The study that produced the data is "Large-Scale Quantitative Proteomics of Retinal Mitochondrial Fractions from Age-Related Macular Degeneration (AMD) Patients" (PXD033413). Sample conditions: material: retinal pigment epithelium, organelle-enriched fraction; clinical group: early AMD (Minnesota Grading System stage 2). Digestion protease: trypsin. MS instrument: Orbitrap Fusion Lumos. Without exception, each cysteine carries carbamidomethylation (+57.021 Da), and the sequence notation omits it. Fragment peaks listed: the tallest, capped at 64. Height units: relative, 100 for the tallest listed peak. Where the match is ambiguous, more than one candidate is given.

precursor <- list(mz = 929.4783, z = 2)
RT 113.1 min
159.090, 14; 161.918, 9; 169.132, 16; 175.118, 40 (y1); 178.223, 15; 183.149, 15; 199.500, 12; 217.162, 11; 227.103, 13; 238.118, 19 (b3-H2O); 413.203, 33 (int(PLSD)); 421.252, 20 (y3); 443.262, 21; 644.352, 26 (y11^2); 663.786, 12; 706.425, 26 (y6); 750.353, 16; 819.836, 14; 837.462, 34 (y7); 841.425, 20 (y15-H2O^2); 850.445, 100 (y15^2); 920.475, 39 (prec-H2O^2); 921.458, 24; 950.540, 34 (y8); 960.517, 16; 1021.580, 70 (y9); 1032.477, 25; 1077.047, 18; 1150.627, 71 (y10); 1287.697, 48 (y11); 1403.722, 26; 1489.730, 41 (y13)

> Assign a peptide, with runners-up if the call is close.
GTPLSDHEALMATLFVR (prob. 0.99)

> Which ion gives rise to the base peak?
What appears at m/z 850.445 is y15^2, namely the last 15 residues (PLSDHEALMATLFVR), charge 2+.

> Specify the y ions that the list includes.
y1, y3, y6, y7, y8, y9, y10, y11, y13 and y15.

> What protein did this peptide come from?
Sphingomyelin phosphodiesterase 2 (SMPD2, O60906), residues 266 to 282.

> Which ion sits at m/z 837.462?
Ion: y7. m/z: 837.462. Corresponds to the last 7 residues (MATLFVR), charge 1+.